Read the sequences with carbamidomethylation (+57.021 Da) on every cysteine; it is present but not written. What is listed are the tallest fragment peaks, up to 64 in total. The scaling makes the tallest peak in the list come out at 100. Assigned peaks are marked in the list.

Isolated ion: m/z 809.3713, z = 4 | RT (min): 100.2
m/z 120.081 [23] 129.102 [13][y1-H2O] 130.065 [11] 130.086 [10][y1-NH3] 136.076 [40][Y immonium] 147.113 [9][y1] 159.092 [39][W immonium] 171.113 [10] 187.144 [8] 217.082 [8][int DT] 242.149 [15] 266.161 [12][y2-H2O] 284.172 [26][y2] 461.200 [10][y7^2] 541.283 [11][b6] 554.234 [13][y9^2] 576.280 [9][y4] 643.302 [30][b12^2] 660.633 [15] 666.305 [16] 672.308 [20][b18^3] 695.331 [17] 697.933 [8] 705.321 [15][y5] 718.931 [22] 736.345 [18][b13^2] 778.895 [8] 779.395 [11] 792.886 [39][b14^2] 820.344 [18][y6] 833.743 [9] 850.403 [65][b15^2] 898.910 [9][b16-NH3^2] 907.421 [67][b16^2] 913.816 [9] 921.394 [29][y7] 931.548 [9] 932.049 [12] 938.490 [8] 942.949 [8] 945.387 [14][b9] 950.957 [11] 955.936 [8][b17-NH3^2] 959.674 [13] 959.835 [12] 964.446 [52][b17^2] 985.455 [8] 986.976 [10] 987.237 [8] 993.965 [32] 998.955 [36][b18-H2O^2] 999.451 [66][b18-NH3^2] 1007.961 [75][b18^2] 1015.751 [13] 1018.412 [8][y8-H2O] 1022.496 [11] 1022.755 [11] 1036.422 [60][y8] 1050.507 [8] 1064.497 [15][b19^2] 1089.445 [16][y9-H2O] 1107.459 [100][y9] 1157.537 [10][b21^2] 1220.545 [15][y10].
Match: [Carbamyl]-GAARAACEDALRWLDNNSLADTDEYEHK
Estimated confidence: tentative
Runners-up: -
Measured neutral mass: 3233.456 Da

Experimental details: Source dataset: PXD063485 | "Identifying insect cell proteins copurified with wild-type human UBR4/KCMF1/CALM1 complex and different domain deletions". The material is from Trichoplusia ni. Sample conditions: strain: High Five cells; material: purified recombinant human UBR4/KCMF1/CALM1 complex with copurified insect proteins; extract: HisTrap affinity and size-exclusion purification. The enzyme used for digestion was trypsin. Recorded with HCD fragmentation (instrument: Orbitrap Exploris 480).